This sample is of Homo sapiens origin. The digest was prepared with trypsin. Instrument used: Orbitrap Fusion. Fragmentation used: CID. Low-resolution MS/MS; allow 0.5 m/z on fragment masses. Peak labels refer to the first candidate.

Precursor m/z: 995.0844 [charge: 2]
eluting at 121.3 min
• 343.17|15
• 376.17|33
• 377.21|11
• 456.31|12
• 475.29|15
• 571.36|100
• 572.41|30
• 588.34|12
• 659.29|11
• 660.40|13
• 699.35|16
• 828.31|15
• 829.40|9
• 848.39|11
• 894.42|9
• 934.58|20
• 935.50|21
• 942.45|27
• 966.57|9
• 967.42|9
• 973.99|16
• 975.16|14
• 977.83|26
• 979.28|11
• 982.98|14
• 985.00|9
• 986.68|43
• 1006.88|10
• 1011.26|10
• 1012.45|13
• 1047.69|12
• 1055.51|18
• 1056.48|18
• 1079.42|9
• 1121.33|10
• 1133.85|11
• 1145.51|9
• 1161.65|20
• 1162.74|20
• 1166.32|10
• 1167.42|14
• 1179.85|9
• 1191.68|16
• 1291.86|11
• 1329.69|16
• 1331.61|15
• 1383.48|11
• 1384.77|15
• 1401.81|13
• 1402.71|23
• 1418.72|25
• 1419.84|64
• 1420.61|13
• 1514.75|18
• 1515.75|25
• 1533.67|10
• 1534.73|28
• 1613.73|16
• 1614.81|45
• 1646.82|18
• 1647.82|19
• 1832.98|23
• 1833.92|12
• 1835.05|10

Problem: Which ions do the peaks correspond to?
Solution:
ion	m/z
b3	571.36
y1	376.17
b3 13C	572.41
b6	942.45
y12-H2O	1515.75
y11	1418.72
y9	1161.65
y7	934.58
y13 13C	1647.82
b7	1055.51
b12	1514.75
y13	1646.82
b4	699.35
b13	1613.73
y2	475.29
b5	828.31
b1	343.17
y8	1047.69
y3	588.34
b2	456.31
y1 13C	377.21
y4	659.29
y12	1533.67
b5 13C	829.40

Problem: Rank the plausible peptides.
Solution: [TMT6plex]-ILDQENLSSTALVK[TMT6plex] (0.99)

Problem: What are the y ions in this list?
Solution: y1, y2, y3, y4, y7, y8, y9, y11, y12 and y13.

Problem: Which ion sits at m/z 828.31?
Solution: Assignment for m/z 828.31: b5, i.e. the first 5 residues (ILDQE), charge 1+.

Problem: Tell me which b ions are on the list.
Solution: b1, b2, b3, b4, b5, b6, b7, b12 and b13.

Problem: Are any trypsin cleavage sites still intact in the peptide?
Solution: No.